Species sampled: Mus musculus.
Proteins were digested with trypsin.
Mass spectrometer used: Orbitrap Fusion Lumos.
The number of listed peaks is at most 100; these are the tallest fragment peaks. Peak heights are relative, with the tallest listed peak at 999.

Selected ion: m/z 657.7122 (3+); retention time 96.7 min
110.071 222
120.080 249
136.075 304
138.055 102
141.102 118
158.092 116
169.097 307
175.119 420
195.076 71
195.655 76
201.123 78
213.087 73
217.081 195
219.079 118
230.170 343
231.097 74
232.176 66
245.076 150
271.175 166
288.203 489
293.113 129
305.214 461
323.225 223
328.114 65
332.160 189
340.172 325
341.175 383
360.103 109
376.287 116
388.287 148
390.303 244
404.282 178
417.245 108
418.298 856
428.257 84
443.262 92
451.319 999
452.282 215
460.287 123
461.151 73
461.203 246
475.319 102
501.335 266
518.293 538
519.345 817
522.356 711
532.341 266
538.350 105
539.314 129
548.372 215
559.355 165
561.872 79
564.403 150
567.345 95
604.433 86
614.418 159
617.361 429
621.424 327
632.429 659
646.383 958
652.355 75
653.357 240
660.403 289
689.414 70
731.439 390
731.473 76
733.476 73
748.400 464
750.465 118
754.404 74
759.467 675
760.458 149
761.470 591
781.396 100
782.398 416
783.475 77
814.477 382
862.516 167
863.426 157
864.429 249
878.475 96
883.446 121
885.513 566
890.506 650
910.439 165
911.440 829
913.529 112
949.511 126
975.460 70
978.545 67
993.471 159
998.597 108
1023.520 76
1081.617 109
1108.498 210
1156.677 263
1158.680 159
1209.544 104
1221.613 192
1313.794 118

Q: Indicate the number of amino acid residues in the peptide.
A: It contains 12 residues.

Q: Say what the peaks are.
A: 451.319 is y1 +K(tmtpro), 522.356 is y2 +A, 621.424 is y3 +V, 750.465 is y4 +E, 913.529 is y5 +Y, 1081.617 is y7 +PA, 418.298 is b1 +(tmtpro)-I, 532.341 is b2 +N, 646.383 is b3 +N, 759.467 is b4 +L, 890.506 is b5 +M, 390.303 is a1, 731.473 is a4, 332.160 is internal PAY, 461.203 is internal PAYE, 136.075 is imm Y, 305.214 is intact tag

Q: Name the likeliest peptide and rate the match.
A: {"(tmtpro)-INNLMPAYEVAK(tmtpro)": "secure, 99%"}
Likely interfering peptide: (tmtpro)-ITLETDEDMVTEIR, 3+, precursor 657.01. Ions: 175.119 is y1, 288.203 is y2, 417.245 is y3, 518.293 is y4, 519.345 is b2, 617.361 is y5, 632.429 is b3, 748.400 is y6, 761.470 is b4, 862.516 is b5, 863.426 is y7, 1221.613 is b8